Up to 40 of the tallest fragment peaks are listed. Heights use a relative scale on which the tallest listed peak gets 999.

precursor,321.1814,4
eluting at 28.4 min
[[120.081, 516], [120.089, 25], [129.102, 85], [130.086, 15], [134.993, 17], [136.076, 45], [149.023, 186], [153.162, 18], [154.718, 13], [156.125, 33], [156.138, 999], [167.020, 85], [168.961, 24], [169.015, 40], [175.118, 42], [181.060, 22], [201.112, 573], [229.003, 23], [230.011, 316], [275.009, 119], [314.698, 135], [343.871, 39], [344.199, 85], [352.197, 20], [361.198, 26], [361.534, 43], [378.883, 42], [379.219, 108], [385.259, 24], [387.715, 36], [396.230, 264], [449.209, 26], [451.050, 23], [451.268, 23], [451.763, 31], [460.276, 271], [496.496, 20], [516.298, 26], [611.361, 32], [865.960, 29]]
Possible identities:
  FSQKYSRLPR - very strong, 99%
Modified residues: none
Calculated mass: 1280.6990 Da
Organism: Homo sapiens
Neutral mass: 1280.696 Da
Order not fixed by the main ion series: S2-Q3, S6-R7, L8-P9
Fragment annotation: 120.081: immonium F | 460.276: y7^2+ | 396.230: y6^2+ | 314.698: y5^2+ | 136.076: immonium Y | 175.118: y1 | 378.883: y9^3+ | 387.715: y6-NH3^2+ | 611.361: y5-NH3 | 451.763: y7-NH3^2+ | 385.259: y3 | 451.268: y7-H2O^2+

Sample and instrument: Organism of origin: Homo sapiens. Proteolysis was carried out with trypsin. Dissociation method: HCD.